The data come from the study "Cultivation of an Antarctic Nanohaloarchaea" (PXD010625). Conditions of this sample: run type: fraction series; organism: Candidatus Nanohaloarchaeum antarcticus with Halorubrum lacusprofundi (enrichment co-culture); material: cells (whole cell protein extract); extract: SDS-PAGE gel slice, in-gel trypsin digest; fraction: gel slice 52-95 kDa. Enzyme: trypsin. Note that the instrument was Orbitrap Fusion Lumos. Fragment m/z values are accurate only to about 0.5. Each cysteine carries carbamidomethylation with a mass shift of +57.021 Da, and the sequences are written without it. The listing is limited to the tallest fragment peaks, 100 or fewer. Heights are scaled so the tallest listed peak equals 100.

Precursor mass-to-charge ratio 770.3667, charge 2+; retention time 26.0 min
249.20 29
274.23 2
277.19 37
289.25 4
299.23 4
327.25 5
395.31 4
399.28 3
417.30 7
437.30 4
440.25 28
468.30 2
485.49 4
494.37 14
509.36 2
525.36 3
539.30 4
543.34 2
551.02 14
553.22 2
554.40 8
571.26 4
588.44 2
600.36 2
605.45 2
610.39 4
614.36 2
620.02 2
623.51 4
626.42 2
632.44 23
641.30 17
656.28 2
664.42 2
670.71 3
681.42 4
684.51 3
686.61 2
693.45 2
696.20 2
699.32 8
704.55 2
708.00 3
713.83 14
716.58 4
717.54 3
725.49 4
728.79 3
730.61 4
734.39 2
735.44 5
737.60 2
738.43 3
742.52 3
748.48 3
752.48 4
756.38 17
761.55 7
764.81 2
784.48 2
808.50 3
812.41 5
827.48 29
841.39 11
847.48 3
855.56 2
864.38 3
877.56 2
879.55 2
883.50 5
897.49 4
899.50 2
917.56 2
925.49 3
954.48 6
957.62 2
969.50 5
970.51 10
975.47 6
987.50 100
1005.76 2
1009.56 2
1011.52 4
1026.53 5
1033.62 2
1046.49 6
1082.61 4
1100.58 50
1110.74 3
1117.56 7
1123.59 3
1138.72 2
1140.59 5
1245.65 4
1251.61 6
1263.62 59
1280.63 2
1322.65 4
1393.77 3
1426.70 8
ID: IYYLCADSHQAAK
Confidence: very high, 99%
Precursor error: +0.1 ppm
Share of listed intensity explained: 68%
Cleavages seen: 12 of 12
Neutral mass: 1538.719 Da
Order not shown by the fragments: none
Peaks accounted for:
249.20: a2
277.19: b2
289.25: y3
399.28: y4-H2O
417.30: y4
440.25: b3
494.37: y9^2+
525.36: a4
551.02: y10^2+
554.40: y5
632.44: y11^2+
641.30: y6
713.83: y12^2+
738.43: y7-H2O
756.38: y7
784.48: b6
827.48: y8
899.50: b7
970.51: y9-NH3
987.50: y9
1082.61: y10-H2O
1100.58: y10
1123.59: b9
1245.65: y11-H2O
1251.61: b10
1263.62: y11
1322.65: b11
1393.77: b12
1426.70: y12